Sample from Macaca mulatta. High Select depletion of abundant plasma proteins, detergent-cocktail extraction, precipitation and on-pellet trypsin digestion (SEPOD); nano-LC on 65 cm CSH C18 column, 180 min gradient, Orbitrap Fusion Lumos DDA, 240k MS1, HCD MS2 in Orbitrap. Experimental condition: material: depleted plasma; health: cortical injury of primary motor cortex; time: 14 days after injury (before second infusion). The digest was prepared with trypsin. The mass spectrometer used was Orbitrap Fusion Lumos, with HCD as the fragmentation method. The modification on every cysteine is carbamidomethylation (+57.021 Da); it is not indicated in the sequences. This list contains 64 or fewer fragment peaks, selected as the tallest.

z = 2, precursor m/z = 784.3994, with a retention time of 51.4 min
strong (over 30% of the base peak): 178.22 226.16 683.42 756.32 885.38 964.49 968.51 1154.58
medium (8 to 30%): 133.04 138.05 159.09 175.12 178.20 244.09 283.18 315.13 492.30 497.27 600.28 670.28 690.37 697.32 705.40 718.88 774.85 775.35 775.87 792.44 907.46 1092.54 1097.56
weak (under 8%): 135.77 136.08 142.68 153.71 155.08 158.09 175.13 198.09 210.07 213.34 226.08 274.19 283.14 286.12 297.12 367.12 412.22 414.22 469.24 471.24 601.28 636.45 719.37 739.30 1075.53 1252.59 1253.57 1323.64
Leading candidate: MGPKGEP(ox)GDPANLLR
Confidence in the match: 70%
Also possible: something unlisted, probability 30%
Observed mass: 1566.784 Da
Peaks accounted for:
m/z 175.12: y(1)+
m/z 683.42: y(6)+
m/z 968.51: y(9)+
m/z 1097.56: y(10)+
m/z 1154.58: y(11)+
m/z 690.37: y(13)++
m/z 718.88: y(14)++
m/z 286.12: b(3)+
m/z 414.22: b(4)+
m/z 471.24: b(5)+
m/z 600.28: b(6)+
m/z 885.38: b(9)+
m/z 158.09: y(1)-NH3+
m/z 155.08: internal-GP
m/z 226.16: internal-PK
m/z 283.18: internal-GPK
m/z 412.22: internal-PKGE